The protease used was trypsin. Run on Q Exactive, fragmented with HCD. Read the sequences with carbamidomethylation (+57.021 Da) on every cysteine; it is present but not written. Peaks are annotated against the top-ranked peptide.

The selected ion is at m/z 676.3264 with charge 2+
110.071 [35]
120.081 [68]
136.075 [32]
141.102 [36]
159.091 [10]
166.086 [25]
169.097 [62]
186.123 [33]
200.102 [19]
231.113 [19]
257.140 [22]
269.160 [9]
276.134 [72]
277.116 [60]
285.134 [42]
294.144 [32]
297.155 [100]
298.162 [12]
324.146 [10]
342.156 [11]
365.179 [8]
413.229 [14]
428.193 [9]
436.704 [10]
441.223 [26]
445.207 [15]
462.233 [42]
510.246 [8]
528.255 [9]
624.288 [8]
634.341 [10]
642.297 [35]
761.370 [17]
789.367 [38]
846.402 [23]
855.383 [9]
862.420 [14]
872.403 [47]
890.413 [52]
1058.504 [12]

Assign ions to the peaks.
[(110.071, "imm H"), (120.081, "imm F"), (141.102, "internal PA-CO"), (166.086, "y1"), (169.097, "internal PA"), (200.102, "internal AQ"), (257.140, "a2"), (276.134, "y2-H2O"), (277.116, "y2-NH3"), (285.134, "b2"), (294.144, "y2"), (297.155, "internal PAQ"), (324.146, "b3-H2O"), (342.156, "b3"), (365.179, "y3"), (413.229, "a4"), (436.704, "b8-H2O²⁺"), (441.223, "b4"), (445.207, "y4-NH3"), (462.233, "y4"), (510.246, "b5-H2O"), (528.255, "b5"), (624.288, "b6-H2O"), (642.297, "b6"), (761.370, "a7"), (789.367, "b7"), (862.420, "a8"), (872.403, "b8-H2O"), (890.413, "b8"), (1058.504, "b10")]

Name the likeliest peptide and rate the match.
HFGVSNFTPAQF
Certainty: 0.99

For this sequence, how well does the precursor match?
From the calculated m/z, 676.3251, an error of +1.9 ppm follows.

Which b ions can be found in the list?
b2, b3, b4, b5, b6, b7, b8 and b10.

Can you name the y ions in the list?
y1, y2, y3 and y4.